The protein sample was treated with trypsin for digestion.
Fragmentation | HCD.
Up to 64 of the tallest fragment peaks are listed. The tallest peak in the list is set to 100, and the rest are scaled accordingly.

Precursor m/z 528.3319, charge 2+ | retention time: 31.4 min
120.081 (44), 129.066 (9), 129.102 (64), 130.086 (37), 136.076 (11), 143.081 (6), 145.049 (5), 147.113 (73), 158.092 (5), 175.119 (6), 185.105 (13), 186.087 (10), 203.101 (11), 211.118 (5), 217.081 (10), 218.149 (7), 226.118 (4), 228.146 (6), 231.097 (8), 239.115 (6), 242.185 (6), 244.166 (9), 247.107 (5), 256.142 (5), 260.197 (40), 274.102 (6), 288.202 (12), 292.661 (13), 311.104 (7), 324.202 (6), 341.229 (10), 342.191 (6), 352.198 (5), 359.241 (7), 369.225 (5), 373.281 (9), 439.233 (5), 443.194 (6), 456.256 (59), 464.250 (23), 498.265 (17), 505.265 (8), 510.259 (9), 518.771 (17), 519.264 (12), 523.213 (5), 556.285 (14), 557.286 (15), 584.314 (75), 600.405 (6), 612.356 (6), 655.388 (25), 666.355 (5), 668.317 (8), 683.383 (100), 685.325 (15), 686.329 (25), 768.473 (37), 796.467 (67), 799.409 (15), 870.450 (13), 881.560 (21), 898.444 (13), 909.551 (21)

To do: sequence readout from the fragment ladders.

For the precursor at m/z 528.3319 in charge state 2+, the neutral mass is 1054.649 Da.

The y ladder begins at 19.018 (water plus a proton) and is read from the C-terminus:
y1 147.113: +128.095 = K
y2 260.197: +113.084 = L/I
y3 373.281: +113.084 = L/I
y5 600.405: +227.124 = a gap, perhaps A + R, or L/I + N, or Q + V
From the final y ion to the full peptide (MH+): 455.25 = a stretch that the mass alone does not identify

Beginning at a proton (1.007), read the b ions from the N-terminus:
b2 228.146: +227.139 = a gap, perhaps A + R, or L/I + N, or Q + V
b3 341.229: +113.083 = L/I
b4 456.256: +115.027 = a gap consistent with D
b5 584.314: +128.058 = Q
b6 683.383: +99.069 = V
b7 796.467: +113.084 = L/I
b8 909.551: +113.084 = L/I
Difference between MH+ less water and the last b ion: 128.09 = K

That gives [gap 227.139]L[gap 115.027]QVLLK; these steps do not settle the rest. L stands for leucine or isoleucine, which have the same mass.

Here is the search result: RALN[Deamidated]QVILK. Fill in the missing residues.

227.139: RA, 227.138 by calculation
115.027: N[Deamidated], 115.027 by calculation
Total: 1054.650 Da calculated, 1054.649 Da from the precursor.

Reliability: high, 99%
Fragment assignments: [(147.11, "y1"), (260.20, "y2"), (373.28, "y3"), (600.41, "y5"), (228.15, "b2"), (341.23, "b3"), (456.26, "b4"), (584.31, "b5"), (292.66, "b5²⁺"), (683.38, "b6"), (796.47, "b7"), (909.55, "b8"), (129.10, "y1-H2O"), (130.09, "y1-NH3"), (242.19, "y2-H2O"), (211.12, "b2-NH3"), (324.20, "b3-NH3"), (439.23, "b4-NH3"), (666.36, "b6-NH3"), (655.39, "a6"), (768.47, "a7"), (881.56, "a8")]